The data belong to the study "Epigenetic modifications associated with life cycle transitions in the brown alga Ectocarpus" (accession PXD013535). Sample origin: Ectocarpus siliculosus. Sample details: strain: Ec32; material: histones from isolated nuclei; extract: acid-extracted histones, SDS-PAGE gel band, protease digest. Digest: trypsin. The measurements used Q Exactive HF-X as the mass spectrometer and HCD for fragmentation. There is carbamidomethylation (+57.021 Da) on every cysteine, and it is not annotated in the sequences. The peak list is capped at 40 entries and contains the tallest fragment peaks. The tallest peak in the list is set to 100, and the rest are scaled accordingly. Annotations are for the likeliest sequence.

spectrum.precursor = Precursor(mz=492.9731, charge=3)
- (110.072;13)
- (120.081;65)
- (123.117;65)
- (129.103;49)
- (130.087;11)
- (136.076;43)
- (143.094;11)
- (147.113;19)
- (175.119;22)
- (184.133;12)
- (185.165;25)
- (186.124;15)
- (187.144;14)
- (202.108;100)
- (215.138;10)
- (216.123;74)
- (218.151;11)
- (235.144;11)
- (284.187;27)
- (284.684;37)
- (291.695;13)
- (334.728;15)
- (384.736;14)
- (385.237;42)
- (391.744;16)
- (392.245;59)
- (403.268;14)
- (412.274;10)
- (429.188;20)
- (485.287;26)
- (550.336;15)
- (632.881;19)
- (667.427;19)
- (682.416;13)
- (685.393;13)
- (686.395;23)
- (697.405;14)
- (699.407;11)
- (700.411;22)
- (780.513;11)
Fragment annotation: Imm-F = 120.081, y1-H2O = 129.103, y1-NH3 = 130.087, y1 = 147.113, a2 = 185.165, y2 = 218.151, y4 = 403.268, y5 = 550.336, y11^2 = 632.881, b6 = 667.427, y12^2 = 682.416, y6 = 697.405, b7 = 780.513
Candidates: {"IVIRNALFFGKAK": 0.99}
Formula: C71H117N19O15
Precursor error: -0.1 ppm
Intensity explained: 28%
Bond coverage: 8 of 12
Observed mass: 1475.897 Da